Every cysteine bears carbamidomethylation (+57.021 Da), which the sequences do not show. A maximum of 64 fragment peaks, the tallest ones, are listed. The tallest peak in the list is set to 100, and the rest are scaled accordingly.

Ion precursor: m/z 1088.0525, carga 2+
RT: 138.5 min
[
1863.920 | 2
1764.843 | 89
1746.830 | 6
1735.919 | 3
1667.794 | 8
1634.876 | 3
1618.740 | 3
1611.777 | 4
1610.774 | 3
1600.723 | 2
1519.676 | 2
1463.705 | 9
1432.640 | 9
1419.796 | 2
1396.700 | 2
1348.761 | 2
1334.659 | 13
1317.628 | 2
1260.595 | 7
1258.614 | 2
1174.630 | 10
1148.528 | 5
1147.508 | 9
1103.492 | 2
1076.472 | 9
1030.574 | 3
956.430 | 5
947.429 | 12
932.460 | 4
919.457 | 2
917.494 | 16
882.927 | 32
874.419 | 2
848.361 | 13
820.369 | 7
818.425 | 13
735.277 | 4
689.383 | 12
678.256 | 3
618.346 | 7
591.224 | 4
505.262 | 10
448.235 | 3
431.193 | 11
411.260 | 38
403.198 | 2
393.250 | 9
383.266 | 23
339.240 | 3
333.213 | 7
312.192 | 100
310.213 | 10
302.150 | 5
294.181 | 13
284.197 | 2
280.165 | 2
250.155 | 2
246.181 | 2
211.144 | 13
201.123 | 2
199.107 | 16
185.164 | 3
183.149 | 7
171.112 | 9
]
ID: TPLVPGFECSGIVEALGDSVK, confident, 99%
Modifications: only the fixed ones
Calculated mass: 2174.0929 Da
Bonds covered: 17 of 20
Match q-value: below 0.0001
Source protein: Synaptic vesicle membrane protein VAT-1 homolog-like (VAT1L, Q9HCJ6)
Order not shown by the fragments: T1-P2, S10-G11, V20-K21
Annotation: 171.112: a2, 183.149: int PL-CO, 199.107: b2, 211.144: int PL, 246.181: y2, 284.197: a3, 294.181: b3-H2O, 302.150: int PGF, 310.213: int PLV, 312.192: b3, 333.213: y3, 383.266: a4, 393.250: b4-H2O, 411.260: b4, 431.193: int PGFE, 448.235: y4, 505.262: y5, 591.224: int PGFEC, 618.346: y6, 678.256: int PGFECS, 689.383: y7, 818.425: y8, 874.419: y17-NH3^2+, 882.927: y17^2+, 917.494: y9, 932.460: y18^2+, 1030.574: y10, 1174.630: y12, 1258.614: b12, 1317.628: y13-NH3, 1334.659: y13, 1463.705: y14, 1610.774: y15, 1611.777: y15 M+1, 1667.794: y16, 1746.830: y17-H2O, 1764.843: y17, 1863.920: y18

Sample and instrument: Source species: Homo sapiens. The sample: material: retinal pigment epithelium, organelle-enriched fraction; clinical group: early AMD (Minnesota Grading System stage 2). Enzyme: trypsin. The instrument used was Orbitrap Fusion Lumos.